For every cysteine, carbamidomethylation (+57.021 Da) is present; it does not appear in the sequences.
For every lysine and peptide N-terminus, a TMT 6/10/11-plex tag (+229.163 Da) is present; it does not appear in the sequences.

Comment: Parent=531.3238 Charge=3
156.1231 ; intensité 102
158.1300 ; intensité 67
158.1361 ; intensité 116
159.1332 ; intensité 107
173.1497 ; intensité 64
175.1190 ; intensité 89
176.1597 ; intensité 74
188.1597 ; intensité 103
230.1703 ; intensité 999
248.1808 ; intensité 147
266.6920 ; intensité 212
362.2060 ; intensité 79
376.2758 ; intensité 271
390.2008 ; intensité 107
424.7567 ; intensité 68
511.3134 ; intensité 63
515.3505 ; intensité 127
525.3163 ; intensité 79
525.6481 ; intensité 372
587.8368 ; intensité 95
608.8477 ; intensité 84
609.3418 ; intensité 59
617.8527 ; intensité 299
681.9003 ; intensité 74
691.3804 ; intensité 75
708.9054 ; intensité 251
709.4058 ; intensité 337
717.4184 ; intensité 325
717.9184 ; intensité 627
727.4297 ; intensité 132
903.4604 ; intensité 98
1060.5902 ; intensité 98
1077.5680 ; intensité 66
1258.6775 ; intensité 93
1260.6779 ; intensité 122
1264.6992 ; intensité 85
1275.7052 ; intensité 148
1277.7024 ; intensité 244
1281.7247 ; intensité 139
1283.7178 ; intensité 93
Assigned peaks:
cleaved tag: 230.1703
y2^2: 266.6920
a1: 362.2060
y1: 376.2758
b1: 390.2008
b3^2: 424.7567
y2-17: 515.3505
p-18^3: 525.3163
p-17^3: 525.6481
b6^2: 608.8477
y4-17: 727.4297
b5: 1060.5902
What it could be:
1) CTKPDRK	99%
Modifications: only the fixed ones; Calculated monoisotopic mass: 1590.9484 Da; Precursor mass error: +0.7 ppm; Observed mass: 1590.950 Da; Order not fixed by the main ion series: T2-K3, P4-D5

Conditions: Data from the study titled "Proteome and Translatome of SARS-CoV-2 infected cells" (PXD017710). Biological source: Homo sapiens. The sample: run type: fraction series; material: cells; fraction: 6. Cleaved with trypsin. Data were collected with HCD fragmentation on Q Exactive HF.